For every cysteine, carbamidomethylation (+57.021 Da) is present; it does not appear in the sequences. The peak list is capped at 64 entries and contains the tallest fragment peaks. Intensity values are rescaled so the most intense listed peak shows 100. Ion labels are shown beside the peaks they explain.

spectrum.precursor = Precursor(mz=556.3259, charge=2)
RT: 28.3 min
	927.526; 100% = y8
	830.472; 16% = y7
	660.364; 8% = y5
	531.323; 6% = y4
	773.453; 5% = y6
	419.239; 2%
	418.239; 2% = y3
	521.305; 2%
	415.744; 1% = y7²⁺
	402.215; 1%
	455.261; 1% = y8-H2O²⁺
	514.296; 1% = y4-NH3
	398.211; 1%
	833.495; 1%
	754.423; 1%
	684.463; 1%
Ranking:
1. ALPGLEIKDR (firm)
Modifications: none
Chemical formula: C49H86N14O15
Mass error: -2.2 ppm
Bonds covered: 6 of 9
Protein: Lipoprotein (CCNA_02379, A0A0H3CBX8)
Residues: 140-149
Protein's organism: Caulobacter vibrioides
Order taken from the database: A1-L2, K8-R10

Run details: The sample under study is from Caulobacter vibrioides NA1000. Sample details: strain: NA1000; medium: PYE. The peptides result from digestion with trypsin. Measured on timsTOF Pro.